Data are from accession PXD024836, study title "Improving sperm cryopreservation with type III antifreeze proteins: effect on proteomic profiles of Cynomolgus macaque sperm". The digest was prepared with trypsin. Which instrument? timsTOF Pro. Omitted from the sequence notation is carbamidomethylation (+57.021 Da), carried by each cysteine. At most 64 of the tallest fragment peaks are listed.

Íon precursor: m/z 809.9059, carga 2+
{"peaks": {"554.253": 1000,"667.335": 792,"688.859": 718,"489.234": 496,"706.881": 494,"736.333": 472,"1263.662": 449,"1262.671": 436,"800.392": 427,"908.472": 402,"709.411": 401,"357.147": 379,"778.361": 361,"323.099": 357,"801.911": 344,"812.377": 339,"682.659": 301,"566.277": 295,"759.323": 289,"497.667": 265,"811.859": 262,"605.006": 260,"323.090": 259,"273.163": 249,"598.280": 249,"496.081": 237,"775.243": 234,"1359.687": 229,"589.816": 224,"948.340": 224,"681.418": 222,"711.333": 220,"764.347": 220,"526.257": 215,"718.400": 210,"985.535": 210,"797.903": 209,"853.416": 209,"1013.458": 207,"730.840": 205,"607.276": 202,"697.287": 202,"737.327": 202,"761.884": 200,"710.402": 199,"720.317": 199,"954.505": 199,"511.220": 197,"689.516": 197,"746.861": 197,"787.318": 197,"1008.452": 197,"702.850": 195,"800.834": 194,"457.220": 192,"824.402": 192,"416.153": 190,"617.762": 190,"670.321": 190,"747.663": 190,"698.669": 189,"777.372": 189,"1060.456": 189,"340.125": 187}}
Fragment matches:
  340.125 b3-NH3
  357.147 b3
  511.220 b5
  554.253 y5
  667.335 y6
  688.859 y13++
  711.333 b7
  777.372 y7-H2O
  778.361 y7-NH3
  908.472 y8
  1262.671 y12
  1359.687 y13-NH3
Peptide call: NQNPGSLLQLPHTEA
How sure: 85%
Also possible: -
Mods: none | Share of listed intensity explained: 28% | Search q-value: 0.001 | Measured neutral mass: 1617.797 Da | Specificity: one end was not made by the enzyme | Order not shown by the fragments: N1-Q2, P4-G5, S6-L7, L8-Q9, P11-A15